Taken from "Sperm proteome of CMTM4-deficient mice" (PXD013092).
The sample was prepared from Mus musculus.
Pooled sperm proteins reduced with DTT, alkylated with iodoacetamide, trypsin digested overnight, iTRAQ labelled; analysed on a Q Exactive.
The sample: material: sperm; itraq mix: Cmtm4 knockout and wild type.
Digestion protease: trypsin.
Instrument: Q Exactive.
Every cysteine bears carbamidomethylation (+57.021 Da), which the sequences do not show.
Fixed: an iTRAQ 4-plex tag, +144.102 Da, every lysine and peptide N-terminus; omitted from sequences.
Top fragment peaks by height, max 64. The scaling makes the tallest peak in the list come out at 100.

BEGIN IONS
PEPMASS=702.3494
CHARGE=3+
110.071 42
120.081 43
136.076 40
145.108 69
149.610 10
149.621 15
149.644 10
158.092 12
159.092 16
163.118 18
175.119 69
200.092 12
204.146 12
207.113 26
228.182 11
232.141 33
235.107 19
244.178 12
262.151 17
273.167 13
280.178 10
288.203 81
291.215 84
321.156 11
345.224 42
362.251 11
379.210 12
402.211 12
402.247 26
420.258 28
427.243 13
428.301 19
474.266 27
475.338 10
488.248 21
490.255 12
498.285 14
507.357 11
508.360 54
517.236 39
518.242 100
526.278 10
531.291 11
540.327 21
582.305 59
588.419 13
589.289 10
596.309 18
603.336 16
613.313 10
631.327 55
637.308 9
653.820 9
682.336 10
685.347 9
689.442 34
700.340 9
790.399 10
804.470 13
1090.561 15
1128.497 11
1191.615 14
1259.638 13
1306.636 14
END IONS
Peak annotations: {"y1 +K": 291.215, "y2 +E": 420.258, "y4 +LR": 689.442, "y4²⁺": 345.224, "y5 +D": 804.470, "y8 +GND": 1090.561, "y9 +T": 1191.615, "y9²⁺": 596.309, "y10 +D": 1306.636, "y10²⁺": 653.820, "b1 +S": 232.141, "b2 +F": 379.210, "b3 +F": 526.278, "b4 +S": 613.313, "b5 +S": 700.340, "y2-H2O": 402.247, "b5-H2O": 682.336, "a1": 204.146, "a3": 498.285, "imm. F": 120.081, "cleaved tag": 145.108}
Rank 1: SFFSSVDTGNDDLREK (prob. 99%)
Modifications: only the fixed ones; Molecular formula: C85[13C]6H141N23[15N]2O32; Monoisotopic mass: 2104.0316 Da; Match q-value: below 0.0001; From protein: Dynein, axonemal, heavy chain 6 (Dnah6, E9Q0B6); Precursor neutral mass: 2104.026 Da